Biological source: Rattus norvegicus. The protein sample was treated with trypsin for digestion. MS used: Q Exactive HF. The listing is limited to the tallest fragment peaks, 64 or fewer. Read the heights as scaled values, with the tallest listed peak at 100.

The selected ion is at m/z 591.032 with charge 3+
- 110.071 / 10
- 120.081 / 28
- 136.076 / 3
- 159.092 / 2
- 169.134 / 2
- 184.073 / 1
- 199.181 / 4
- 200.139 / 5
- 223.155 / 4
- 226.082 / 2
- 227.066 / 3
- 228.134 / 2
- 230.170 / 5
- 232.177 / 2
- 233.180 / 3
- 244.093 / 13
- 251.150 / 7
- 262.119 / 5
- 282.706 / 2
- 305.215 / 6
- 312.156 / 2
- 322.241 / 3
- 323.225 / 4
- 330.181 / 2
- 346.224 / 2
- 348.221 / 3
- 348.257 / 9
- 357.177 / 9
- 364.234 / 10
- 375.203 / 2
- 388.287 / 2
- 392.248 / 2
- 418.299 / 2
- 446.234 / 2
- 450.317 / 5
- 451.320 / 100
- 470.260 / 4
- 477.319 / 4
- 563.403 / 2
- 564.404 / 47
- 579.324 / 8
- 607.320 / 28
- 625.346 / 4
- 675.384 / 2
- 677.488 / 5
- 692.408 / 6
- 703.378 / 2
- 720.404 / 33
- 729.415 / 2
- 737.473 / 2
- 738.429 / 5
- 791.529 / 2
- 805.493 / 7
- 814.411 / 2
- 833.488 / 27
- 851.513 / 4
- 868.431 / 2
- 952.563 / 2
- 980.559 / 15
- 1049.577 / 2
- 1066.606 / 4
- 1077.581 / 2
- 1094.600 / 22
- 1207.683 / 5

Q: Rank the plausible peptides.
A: DQLLHILFNLIK(+304.21) 0.99

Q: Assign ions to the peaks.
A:
ion	m/z
y1	451.320
y2	564.404
b6	720.404
F immonium	120.081
b5	607.320
b7	833.488
b9	1094.600
b8	980.559
b2	244.093
H immonium	110.071
LLH internal	364.234
b3	357.177
a5	579.324
a7	805.493
LH internal	251.150
cleaved tag	305.215
a6	692.408
b10	1207.683
y3	677.488
FN internal	262.119
NL-CO internal	200.139
LLHI internal	477.319
b4	470.260
a9	1066.606
LH-CO internal	223.155
b2-NH3	227.066
b9-NH3	1077.581
a8	952.563
y4	791.529
NL internal	228.134
LFN internal	375.203
b2-H2O	226.082
b6-NH3	703.378
y2^2	282.706

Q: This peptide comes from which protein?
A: RAB11-binding protein RELCH (Relch, A0A8I5ZRA1), residues 570 to 581.

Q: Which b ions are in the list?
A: b2, b3, b4, b5, b6, b7, b8, b9 and b10.